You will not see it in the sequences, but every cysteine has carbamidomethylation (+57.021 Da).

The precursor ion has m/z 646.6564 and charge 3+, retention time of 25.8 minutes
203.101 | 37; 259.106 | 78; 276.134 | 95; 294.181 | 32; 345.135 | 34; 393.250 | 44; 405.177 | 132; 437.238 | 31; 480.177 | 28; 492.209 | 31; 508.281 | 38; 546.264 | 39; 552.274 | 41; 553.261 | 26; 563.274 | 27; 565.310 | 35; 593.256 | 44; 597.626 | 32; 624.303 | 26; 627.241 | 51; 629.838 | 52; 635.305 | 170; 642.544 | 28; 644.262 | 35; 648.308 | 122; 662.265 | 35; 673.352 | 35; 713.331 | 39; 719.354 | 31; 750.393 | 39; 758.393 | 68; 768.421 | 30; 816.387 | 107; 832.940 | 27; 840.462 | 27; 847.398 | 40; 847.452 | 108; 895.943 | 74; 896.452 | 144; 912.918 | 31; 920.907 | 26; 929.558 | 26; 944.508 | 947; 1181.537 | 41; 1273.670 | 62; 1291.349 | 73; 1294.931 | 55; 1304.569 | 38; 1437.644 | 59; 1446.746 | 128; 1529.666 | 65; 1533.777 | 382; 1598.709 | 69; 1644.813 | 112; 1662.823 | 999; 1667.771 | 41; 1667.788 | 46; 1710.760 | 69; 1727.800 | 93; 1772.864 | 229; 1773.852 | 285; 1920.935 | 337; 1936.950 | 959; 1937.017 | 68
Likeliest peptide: FQESTSEGKPPLEDVFK
Est. probability: 99%
Close rivals: -
PTMs: none; Formula: C87H132N20O30; Error: +2.9 ppm; Matched intensity: 52%; Cleavages seen: 12 of 16; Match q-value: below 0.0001; Source protein: RNA binding motif protein 6 (Rbm6, S4R1W5); Residues: 860-876; Species: Mus musculus; Neutral mass: 1936.947 Da; Order not fixed by the main ion series: G8-K9, P11-E13, F16-K17
Interpreted peaks: 259.106 -> b2-NH3; 276.134 -> b2; 294.181 -> y2; 393.250 -> y3; 405.177 -> b3; 437.238 -> int. PPLE; 492.209 -> b4; 508.281 -> y4; 565.310 -> y10^2; 593.256 -> b5; 629.838 -> y11^2; 673.352 -> y12^2; 758.393 -> y14-H2O^2; 847.452 -> y7; 895.943 -> y16^2; 896.452 -> y16^2+i; 944.508 -> y8; 1446.746 -> y13; 1533.777 -> y14; 1644.813 -> y15-H2O; 1662.823 -> y15; 1772.864 -> y16-H2O

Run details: Sample from Mus musculus. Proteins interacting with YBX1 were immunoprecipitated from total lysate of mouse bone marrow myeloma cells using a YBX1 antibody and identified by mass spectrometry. The sample: material: bone marrow myeloma cells; treatment: immunoprecipitation with anti-YBX1 antibody; extract: YBX1 immunoprecipitate, in-gel trypsin digest. The proteins were cleaved with trypsin. How were the spectra acquired? On Q Exactive HF, using CID.